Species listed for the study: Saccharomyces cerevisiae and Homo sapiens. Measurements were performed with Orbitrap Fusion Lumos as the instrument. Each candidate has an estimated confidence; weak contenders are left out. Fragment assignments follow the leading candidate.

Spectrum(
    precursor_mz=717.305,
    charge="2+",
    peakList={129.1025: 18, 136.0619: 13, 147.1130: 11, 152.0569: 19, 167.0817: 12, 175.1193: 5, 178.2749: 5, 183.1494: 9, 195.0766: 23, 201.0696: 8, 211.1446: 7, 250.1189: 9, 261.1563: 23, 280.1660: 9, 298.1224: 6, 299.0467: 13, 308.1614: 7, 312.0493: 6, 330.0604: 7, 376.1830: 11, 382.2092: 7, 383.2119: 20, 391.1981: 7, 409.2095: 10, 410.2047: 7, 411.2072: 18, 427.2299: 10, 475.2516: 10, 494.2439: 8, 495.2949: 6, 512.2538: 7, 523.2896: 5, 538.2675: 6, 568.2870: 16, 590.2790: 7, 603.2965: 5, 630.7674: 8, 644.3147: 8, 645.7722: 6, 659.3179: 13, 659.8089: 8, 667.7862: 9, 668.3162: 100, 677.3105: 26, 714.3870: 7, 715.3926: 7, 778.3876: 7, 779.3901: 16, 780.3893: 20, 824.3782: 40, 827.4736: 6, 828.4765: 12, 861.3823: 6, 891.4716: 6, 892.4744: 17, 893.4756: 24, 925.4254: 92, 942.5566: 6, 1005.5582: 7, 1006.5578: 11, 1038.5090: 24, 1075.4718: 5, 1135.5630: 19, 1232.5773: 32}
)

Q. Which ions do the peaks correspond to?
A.
y1-H2O	129.1025
y1	147.1130
internal PI-CO	183.1494
b2-H3PO4	201.0696
internal PI	211.1446
y2	261.1563
b3-H3PO4	298.1224
b2	299.0467
y3	376.1830
b4-H3PO4	411.2072
y4	475.2516
b5-H3PO4	512.2538
y10 2+	568.2870
y5	590.2790
b6-H3PO4	659.3179
p-H3PO4 2+	668.3162
y6	677.3105
y7	824.3782
b8-H3PO4	861.3823
y8	925.4254
y9	1038.5090
b10-H3PO4	1075.4718
y10	1135.5630

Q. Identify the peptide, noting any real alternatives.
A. MS[+79.9663]PITFSDVDNK
Confidence in the match: 99%
Could also be: none

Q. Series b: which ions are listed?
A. b2.

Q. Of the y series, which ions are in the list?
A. y1, y2, y3, y4, y5, y6, y7, y8, y9 and y10.

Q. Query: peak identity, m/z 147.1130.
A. m/z 147.1130 is assigned as y1, that is, the last residue (K), charge 1+.